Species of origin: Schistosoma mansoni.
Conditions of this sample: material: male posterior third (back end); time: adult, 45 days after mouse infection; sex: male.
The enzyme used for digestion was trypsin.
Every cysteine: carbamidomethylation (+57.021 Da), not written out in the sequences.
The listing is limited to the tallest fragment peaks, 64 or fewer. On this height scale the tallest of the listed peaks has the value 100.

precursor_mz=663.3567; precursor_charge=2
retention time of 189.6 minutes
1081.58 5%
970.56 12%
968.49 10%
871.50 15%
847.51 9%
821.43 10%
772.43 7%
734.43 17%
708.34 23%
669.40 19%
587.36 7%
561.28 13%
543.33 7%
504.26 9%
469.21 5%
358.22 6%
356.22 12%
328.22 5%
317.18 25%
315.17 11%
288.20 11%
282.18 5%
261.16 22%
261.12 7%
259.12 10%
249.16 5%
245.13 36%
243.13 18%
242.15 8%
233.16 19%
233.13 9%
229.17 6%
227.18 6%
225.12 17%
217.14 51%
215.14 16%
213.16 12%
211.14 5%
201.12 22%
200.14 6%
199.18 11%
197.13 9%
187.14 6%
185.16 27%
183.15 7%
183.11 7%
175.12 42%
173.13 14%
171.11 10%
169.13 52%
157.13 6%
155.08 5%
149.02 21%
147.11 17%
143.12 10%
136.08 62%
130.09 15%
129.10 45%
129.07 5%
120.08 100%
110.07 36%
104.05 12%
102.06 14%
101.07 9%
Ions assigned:
  147.11 y1
  261.16 y2
  504.26 y4
  561.28 y5
  708.34 y6
  821.43 y7
  968.49 y8
  1081.58 y9
  245.13 b2
  358.22 b3
  129.10 y1-H2O
  130.09 y1-NH3
  217.14 a2
  104.05 M immonium
  120.08 F immonium
Best match: LMIFIFGWGNK (0.99)
Modified residues: none
Elemental formula: C66H96N14O13S
Precursor mass error: -1.0 ppm
Intensity explained: 35%
Backbone bonds with an ion: 8 of 10
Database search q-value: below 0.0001
Neutral mass: 1324.699 Da